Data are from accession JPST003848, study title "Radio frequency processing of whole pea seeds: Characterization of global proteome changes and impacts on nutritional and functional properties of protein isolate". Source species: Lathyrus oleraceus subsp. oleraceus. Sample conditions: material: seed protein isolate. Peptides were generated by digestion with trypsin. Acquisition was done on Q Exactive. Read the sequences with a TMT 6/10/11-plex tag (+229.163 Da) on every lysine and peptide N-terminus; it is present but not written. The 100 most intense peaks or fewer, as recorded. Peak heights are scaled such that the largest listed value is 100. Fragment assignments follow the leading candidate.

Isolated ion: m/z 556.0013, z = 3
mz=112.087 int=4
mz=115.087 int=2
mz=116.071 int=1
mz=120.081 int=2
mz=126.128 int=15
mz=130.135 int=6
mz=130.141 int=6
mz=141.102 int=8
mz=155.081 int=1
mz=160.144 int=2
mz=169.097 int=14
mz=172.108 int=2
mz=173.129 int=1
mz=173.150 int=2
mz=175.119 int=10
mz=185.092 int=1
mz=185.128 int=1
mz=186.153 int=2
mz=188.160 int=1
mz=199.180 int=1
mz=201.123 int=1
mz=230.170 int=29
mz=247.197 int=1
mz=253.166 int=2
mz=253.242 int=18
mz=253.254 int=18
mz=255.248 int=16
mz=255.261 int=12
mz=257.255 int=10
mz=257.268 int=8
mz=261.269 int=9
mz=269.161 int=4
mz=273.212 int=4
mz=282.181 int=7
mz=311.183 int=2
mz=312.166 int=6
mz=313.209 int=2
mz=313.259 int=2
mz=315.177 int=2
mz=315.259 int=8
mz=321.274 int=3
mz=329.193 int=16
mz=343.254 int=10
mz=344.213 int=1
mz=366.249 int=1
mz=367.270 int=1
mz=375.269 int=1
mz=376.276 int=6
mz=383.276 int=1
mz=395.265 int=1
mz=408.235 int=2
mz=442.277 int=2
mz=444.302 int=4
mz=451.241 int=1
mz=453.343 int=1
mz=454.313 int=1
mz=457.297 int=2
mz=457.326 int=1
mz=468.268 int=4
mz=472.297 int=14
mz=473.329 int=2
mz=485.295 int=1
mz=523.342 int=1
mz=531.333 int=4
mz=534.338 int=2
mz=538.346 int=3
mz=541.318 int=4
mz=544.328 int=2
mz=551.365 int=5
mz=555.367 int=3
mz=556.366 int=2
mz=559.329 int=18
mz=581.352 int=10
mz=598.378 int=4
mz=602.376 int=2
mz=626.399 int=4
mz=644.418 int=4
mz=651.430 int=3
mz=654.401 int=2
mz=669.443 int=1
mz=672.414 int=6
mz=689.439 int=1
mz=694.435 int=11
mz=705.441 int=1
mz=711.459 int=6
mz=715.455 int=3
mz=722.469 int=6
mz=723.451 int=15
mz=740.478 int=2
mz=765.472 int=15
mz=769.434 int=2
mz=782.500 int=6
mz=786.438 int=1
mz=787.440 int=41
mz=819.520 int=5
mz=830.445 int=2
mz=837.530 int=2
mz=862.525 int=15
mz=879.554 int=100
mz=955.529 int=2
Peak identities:
  175.119 y1 +R
  329.193 y3 +PG
  485.295 y4 +R
  598.378 y5 +L
  711.459 y6 +L
  782.500 y7 +A
  879.554 y8 +P
  343.254 b1 +I
  472.297 b2 +E
  559.329 b3 +S
  672.414 b4 +L
  787.440 b5 +D
  955.529 b7 +PA
  311.183 y3-H2O
  312.166 y3-NH3
  468.268 y4-NH3
  581.352 y5-NH3
  694.435 y6-NH3
  765.472 y7-NH3
  862.525 y8-NH3
  541.318 b3-H2O
  654.401 b4-H2O
  769.434 b5-H2O
  315.259 a1
  444.302 a2
  531.333 a3
  644.418 a4
  141.102 int PA-CO
  155.081 int PG
  169.097 int PA
  173.129 int SL-CO
  185.128 int AL
  201.123 int SL
  282.181 int PAL
  383.276 int LLR
  395.265 int PALL
  454.313 int ALLR
  551.365 int PALLR
  112.087 imm R-NH3
  230.170 whole tag
  126.128 reporter
  130.135 reporter
  130.141 reporter
Matches:
* IESLDPALLRPGR, 99%
Mods: only the fixed ones
Molecular formula: C71[13C]4H129N20[15N]O21
Calculated monoisotopic mass: 1664.9776 Da
Error: +2.7 ppm
Matched intensity: 67%
Order not fixed by the main ion series: P11-G12